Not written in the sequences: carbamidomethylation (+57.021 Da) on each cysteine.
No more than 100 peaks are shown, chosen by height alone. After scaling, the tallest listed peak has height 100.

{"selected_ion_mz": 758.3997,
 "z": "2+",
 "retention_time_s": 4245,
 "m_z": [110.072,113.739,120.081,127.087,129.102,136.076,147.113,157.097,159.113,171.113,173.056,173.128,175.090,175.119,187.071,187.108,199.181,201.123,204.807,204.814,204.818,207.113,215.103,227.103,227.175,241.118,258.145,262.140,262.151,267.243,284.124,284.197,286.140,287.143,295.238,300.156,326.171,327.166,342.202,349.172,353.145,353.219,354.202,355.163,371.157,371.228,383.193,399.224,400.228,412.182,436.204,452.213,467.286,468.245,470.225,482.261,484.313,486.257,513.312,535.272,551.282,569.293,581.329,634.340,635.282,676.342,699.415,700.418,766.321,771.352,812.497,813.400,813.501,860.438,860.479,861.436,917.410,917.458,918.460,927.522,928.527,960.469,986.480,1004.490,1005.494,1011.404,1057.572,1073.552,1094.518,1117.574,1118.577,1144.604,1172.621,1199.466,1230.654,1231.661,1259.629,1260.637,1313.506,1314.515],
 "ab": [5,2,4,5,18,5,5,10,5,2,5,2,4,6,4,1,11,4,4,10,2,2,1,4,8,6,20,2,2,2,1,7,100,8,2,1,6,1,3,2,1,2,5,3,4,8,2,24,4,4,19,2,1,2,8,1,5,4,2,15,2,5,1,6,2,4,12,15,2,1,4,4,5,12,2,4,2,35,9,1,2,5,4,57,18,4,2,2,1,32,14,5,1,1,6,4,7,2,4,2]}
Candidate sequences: {"DGLLLSGPEVVSSDK": 0.99}
Modifications: none; Chemical formula: C65H110N16O25; Error: +1.3 ppm; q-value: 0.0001; Neutral mass: 1514.785 Da; Residues whose order the peaks leave open: D1-G2, P8-E9
Fragment assignments:
mz,ion
147.113,y1 +K
262.140,y2 +D
349.172,y3 +S
436.204,y4 +S
535.272,y5 +V
634.340,y6 +V
860.438,y8 +PE
917.458,y9 +G
1004.490,y10 +S
1117.574,y11 +L
1230.654,y12 +L
173.056,b2 +DG
286.140,b3 +L
399.224,b4 +L
129.102,y1-H2O
986.480,y10-H2O
581.329,b6-H2O
258.145,a3
371.228,a4
159.113,internal VS-CO
171.113,internal GL
173.128,internal LS-CO
187.108,internal VS
199.181,internal LL-CO
201.123,internal LS
227.103,internal PE
227.175,internal LL
284.124,internal GPE
284.197,internal GLL
326.171,internal PEV
371.157,internal SGPE
383.193,internal GPEV
287.143,b3 isotope
400.228,b4 isotope
861.436,y8 isotope
918.460,y9 isotope
1005.494,y10 isotope
1118.577,y11 isotope
1231.661,y12 isotope

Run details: Digestion protease: trypsin. Mass spectrometer: Q Exactive.